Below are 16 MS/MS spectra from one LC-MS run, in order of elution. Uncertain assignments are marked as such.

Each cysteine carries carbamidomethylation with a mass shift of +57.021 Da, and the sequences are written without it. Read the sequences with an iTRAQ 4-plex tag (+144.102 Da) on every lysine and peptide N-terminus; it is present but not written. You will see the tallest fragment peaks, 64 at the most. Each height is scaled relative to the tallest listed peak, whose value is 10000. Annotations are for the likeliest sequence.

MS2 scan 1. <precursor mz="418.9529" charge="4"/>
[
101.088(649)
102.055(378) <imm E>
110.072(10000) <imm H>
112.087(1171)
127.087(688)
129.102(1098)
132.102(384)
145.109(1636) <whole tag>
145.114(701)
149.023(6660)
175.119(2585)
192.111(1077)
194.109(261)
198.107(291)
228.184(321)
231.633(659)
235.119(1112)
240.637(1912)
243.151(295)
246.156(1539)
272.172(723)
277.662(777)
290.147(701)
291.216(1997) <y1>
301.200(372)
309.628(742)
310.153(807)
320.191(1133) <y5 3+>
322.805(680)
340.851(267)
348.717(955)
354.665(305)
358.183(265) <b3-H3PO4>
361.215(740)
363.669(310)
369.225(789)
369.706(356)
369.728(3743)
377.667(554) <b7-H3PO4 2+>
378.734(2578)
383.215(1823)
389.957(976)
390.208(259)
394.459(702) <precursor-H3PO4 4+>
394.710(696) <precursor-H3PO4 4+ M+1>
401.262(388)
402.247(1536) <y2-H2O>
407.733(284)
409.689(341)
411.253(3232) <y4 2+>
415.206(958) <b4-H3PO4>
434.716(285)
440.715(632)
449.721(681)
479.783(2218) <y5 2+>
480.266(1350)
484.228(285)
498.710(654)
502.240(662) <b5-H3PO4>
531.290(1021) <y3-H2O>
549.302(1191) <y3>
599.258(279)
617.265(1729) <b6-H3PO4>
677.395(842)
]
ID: S[Phospho]GSGSDHKEEK (prob. 90%)
Formula: C57[13C]9H110N18[15N]3O27P

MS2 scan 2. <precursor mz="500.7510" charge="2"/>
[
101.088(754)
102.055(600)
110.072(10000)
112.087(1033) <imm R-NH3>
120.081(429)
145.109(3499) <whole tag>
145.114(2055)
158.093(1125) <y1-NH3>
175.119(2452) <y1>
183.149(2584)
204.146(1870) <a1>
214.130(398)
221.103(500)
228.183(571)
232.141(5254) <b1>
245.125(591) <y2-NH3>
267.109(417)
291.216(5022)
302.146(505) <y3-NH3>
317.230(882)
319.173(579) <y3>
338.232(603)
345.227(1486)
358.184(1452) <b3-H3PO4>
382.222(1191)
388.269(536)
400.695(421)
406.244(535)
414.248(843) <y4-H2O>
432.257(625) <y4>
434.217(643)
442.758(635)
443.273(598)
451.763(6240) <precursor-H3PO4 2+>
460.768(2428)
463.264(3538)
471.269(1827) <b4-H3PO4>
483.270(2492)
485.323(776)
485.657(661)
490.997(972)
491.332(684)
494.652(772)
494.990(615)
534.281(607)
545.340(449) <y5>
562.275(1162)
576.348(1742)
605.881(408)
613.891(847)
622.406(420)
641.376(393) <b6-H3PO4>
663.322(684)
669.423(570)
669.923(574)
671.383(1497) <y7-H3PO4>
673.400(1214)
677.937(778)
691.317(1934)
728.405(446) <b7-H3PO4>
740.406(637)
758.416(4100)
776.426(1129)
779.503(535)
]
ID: SGS[Phospho]IIGSR (prob. 90%)
Formula: C35[13C]3H70N12[15N]O16P

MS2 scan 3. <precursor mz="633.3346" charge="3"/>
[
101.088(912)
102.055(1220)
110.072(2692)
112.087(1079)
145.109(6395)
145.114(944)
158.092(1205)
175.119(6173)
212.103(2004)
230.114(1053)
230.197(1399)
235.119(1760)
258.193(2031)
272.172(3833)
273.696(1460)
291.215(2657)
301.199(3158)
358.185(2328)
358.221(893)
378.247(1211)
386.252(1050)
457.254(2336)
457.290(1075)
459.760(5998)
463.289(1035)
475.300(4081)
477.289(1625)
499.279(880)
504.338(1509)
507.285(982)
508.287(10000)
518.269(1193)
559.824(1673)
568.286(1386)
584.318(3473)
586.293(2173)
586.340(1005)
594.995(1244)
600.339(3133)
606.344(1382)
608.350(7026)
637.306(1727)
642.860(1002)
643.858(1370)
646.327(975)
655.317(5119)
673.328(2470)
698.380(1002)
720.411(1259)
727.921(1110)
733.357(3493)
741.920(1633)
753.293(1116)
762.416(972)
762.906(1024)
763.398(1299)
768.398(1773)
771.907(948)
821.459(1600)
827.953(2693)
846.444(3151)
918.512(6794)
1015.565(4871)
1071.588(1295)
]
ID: unassigned

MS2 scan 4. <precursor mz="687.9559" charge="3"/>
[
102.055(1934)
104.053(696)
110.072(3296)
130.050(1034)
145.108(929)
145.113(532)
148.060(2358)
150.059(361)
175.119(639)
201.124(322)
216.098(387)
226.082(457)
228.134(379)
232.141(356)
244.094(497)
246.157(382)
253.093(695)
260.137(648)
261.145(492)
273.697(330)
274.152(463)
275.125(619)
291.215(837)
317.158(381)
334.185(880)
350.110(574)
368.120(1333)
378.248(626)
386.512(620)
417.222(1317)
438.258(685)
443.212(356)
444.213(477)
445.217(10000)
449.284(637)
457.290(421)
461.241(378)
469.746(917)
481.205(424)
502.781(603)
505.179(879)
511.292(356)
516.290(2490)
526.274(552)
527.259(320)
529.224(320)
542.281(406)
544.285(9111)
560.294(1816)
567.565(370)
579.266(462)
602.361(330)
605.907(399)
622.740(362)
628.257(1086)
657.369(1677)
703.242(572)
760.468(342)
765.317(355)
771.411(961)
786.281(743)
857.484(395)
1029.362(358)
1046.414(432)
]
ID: unidentified

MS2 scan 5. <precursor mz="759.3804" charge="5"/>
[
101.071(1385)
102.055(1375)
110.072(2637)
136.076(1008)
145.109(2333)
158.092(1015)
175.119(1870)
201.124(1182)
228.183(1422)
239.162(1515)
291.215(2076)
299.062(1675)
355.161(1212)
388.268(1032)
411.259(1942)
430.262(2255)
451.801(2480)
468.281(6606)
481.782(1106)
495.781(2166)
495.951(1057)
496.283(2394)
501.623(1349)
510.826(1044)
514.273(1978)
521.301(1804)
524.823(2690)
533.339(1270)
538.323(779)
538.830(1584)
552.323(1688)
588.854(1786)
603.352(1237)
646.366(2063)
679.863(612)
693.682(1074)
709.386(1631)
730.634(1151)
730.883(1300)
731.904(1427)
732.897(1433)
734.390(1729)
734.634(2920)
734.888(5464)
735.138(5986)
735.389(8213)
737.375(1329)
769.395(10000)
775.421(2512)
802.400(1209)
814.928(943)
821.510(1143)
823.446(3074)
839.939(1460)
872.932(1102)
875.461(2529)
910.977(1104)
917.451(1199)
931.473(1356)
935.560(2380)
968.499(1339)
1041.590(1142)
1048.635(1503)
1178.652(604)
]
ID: no reliable match

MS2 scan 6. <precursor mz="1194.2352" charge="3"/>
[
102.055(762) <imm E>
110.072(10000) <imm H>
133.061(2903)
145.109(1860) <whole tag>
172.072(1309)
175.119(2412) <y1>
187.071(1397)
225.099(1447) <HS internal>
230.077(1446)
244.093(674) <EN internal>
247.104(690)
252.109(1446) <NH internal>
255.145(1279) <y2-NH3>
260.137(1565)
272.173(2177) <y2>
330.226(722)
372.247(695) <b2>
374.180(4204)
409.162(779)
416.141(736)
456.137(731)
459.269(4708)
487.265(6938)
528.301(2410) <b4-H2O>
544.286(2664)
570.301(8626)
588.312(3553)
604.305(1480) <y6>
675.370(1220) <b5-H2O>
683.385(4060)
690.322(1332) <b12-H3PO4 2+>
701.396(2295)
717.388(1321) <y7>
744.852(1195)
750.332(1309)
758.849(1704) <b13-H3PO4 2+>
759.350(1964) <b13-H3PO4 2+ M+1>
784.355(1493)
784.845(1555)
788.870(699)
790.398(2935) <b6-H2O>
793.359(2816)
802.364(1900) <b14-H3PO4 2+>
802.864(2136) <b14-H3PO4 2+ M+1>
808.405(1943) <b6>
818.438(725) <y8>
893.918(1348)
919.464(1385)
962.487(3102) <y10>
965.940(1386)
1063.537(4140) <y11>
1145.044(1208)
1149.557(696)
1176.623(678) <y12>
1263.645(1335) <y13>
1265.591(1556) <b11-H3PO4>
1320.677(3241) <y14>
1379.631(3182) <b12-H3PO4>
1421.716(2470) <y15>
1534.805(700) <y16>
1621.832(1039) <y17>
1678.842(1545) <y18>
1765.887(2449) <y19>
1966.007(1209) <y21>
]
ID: ARSSFDS[Phospho]STAENHSLSGSLTGSLTGSTLSSASPR via the M+1 peak (prob. 90%)
Formula: C140[13C]3H236N44[15N]O60P

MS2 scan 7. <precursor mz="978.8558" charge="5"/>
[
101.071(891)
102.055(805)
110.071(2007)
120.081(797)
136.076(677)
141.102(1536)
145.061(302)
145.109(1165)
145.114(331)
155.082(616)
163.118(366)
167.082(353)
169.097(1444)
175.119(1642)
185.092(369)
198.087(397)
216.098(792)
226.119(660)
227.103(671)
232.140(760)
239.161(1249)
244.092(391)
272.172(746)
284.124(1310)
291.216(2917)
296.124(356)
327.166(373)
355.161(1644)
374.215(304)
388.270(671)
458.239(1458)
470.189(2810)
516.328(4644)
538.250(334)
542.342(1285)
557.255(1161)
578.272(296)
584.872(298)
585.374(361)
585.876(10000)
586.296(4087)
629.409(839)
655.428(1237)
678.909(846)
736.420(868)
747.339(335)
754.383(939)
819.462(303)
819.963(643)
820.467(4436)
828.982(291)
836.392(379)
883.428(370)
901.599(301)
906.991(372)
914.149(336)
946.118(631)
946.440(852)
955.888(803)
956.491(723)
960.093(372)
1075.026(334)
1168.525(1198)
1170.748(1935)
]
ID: no confident match

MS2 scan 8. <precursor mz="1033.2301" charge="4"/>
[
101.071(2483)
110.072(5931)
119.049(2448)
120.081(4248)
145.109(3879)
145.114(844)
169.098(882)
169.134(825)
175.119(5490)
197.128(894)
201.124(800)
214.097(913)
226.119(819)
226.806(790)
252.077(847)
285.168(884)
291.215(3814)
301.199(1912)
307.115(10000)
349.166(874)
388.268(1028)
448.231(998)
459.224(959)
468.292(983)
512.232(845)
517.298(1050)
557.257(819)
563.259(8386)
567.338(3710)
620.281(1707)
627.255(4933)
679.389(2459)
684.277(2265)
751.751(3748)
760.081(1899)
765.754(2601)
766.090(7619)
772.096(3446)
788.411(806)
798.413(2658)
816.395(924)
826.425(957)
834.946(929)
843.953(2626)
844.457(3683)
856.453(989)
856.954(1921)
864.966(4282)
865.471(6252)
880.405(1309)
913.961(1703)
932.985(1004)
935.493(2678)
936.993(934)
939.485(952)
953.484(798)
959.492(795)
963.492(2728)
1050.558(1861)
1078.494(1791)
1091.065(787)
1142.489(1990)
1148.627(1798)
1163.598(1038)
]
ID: unknown

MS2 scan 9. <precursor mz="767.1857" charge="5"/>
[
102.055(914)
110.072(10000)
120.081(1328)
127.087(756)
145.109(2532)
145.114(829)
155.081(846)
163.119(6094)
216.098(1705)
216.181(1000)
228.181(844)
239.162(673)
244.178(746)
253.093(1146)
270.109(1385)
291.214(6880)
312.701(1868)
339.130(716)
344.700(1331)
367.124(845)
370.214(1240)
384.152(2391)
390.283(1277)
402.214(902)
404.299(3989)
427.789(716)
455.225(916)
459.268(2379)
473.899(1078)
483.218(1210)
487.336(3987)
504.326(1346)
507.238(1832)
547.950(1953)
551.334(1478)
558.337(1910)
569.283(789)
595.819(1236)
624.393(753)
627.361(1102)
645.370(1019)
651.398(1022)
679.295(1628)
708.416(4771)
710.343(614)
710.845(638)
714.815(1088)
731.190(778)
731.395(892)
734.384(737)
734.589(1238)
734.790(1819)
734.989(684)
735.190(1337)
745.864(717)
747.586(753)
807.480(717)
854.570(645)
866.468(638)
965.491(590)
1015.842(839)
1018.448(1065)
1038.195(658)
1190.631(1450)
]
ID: not identified

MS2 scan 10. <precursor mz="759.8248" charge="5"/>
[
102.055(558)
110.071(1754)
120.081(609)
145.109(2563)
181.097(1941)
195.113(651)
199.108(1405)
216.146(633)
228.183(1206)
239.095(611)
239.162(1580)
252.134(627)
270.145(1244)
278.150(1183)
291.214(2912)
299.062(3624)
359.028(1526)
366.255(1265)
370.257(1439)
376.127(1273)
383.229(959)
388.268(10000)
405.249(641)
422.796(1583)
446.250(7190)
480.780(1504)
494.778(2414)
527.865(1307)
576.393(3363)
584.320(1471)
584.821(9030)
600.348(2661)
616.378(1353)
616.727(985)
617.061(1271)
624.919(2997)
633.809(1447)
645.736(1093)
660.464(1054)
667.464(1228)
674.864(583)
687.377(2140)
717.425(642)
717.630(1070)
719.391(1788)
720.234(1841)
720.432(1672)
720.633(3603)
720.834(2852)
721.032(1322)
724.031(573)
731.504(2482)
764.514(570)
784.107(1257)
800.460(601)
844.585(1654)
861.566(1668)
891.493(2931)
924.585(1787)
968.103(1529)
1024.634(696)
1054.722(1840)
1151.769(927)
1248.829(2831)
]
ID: no reliable match

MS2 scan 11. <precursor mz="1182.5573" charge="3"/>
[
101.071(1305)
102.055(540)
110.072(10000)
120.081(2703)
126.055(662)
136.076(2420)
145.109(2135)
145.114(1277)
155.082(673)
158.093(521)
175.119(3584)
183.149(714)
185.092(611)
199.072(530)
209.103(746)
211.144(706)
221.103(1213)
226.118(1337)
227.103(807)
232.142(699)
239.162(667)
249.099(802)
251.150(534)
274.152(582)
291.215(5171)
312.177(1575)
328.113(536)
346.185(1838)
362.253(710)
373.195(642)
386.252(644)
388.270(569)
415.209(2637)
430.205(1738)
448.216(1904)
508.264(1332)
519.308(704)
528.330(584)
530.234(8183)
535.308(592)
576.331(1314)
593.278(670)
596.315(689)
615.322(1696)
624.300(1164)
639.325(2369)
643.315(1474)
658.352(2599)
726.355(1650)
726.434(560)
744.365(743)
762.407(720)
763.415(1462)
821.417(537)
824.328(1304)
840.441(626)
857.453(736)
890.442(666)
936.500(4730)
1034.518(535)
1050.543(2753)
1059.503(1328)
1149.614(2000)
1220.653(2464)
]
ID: unidentified

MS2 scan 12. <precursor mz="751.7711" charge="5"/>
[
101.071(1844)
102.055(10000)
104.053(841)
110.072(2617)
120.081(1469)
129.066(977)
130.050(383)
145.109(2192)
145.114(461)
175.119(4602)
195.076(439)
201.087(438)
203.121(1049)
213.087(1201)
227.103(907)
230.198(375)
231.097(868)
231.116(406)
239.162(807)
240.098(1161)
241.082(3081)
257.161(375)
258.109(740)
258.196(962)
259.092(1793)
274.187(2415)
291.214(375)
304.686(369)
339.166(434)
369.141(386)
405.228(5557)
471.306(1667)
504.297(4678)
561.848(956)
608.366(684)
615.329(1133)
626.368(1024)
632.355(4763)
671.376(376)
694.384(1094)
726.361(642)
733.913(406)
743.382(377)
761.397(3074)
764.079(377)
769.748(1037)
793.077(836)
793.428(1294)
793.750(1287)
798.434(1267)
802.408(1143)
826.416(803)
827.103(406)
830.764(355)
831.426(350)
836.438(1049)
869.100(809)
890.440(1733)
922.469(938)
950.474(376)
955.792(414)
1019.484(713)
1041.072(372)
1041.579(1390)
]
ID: not identified

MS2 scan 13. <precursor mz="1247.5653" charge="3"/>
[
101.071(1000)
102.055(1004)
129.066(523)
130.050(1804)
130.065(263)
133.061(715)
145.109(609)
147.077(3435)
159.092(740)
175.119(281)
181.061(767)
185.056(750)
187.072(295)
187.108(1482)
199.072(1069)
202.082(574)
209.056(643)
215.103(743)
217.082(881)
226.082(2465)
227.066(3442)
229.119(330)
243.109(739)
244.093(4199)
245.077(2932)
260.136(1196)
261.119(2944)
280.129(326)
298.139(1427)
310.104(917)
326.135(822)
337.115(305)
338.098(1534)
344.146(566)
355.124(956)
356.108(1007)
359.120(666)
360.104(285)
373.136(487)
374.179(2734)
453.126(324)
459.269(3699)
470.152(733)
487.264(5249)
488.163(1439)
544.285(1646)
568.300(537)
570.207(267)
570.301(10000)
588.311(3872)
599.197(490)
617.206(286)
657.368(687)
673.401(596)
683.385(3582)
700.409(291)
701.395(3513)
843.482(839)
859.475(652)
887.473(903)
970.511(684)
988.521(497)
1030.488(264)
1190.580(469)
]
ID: unassigned

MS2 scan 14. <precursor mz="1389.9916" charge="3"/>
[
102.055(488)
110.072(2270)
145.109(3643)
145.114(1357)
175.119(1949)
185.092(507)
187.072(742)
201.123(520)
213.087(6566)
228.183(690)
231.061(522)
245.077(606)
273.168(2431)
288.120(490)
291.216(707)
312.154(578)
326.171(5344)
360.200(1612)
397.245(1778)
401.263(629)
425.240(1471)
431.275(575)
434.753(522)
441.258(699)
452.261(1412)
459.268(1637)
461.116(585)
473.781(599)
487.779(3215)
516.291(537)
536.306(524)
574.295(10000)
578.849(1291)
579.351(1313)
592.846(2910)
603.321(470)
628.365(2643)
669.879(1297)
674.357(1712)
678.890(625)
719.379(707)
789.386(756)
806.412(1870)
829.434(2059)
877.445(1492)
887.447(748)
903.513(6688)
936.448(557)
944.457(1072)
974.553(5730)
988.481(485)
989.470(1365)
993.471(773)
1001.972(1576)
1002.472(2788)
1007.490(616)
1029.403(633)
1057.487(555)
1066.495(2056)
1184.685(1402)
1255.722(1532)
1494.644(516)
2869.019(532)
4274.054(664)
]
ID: none found

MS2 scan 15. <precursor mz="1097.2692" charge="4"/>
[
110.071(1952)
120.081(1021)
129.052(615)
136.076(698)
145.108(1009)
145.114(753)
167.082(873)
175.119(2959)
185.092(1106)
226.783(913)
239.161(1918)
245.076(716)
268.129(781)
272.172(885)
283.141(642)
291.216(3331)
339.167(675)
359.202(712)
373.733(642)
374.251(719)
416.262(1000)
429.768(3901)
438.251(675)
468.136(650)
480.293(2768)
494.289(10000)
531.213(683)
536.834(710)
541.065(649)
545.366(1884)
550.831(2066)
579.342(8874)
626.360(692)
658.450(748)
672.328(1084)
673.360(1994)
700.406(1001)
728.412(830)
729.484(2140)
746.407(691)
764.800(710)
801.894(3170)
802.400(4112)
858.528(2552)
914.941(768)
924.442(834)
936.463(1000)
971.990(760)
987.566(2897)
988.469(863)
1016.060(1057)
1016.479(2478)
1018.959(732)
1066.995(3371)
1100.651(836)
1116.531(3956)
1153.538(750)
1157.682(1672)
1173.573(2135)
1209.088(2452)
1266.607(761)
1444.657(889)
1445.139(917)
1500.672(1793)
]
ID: no confident match

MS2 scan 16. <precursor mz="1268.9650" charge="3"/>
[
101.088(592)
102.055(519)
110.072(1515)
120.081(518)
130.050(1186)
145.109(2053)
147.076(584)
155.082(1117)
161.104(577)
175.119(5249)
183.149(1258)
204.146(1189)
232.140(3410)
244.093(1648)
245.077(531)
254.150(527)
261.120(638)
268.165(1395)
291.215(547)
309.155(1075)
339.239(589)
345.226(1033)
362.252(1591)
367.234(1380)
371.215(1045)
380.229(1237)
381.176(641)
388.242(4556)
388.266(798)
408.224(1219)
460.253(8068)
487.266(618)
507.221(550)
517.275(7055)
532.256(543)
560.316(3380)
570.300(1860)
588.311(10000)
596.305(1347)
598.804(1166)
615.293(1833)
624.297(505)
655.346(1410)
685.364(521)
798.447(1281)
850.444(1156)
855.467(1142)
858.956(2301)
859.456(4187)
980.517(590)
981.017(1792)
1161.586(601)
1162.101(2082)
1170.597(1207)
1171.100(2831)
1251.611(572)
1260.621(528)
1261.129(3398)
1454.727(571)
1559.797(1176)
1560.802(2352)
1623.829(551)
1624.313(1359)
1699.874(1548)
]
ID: unassigned

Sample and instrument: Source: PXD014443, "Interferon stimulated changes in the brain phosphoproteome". The sample material stems from Mus musculus. Experimental condition: material: primary astrocytes; extract: singly phosphorylated peptides; fraction: 2. The proteins underwent trypsin digestion. Instrument for these spectra: Q Exactive.